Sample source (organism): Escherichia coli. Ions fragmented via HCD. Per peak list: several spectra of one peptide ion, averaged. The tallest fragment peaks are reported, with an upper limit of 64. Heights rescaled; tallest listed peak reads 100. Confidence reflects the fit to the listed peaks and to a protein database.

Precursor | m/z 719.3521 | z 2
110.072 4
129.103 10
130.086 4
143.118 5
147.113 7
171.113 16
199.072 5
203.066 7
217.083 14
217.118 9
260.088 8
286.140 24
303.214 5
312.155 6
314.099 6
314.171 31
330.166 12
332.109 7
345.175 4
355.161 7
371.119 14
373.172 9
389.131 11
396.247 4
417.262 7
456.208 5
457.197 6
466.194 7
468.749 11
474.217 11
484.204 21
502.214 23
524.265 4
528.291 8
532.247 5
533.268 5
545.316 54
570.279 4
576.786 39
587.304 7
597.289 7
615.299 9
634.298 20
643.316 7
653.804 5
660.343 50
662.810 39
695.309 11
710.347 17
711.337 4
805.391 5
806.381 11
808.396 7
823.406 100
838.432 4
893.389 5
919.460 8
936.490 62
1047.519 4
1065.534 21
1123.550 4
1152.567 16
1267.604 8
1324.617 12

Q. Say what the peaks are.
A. y1 +K (147.113), y2 +R (303.214), y4 +QN (545.316), y5 +D (660.343), y6 +Y (823.406), y7 +L (936.490), y7^2 (468.749), y8 +E (1065.534), y8^2 (533.268), y9 +S (1152.567), y9^2 (576.786), y10 +D (1267.604), y10^2 (634.298), y11 +G (1324.617), y11^2 (662.810), b2 +LG (171.113), b3 +D (286.140), b4 +S (373.172), b5 +E (502.214), b6 +L (615.299), b8 +YD (893.389), y1-H2O (129.103), y1-NH3 (130.086), y4-NH3 (528.291), y5-NH3 (643.316), y6-H2O (805.391), y6-NH3 (806.381), y7-NH3 (919.460), y8-H2O (1047.519), y8-H2O^2 (524.265), y11-H2O^2 (653.804), b4-H2O (355.161), b5-H2O (484.204), b6-H2O (597.289), a2 (143.118), a4 (345.175), a5 (474.217), a6 (587.304), precursor-H2O^2 (710.347), int(SE-H2O) (199.072), int(DS) (203.066), int(SE) (217.083), int(GDS) (260.088), int(SEL-H2O) (312.155), int(DSE-H2O) (314.099), int(SEL) (330.166), int(DSE) (332.109), int(GDSE) (389.131)

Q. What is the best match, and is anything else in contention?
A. LGDSELYDQNRK (0.99)

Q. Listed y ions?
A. y1, y2, y4, y5, y6, y7, y8, y9, y10 and y11.

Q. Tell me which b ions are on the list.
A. b2, b3, b4, b5, b6 and b8.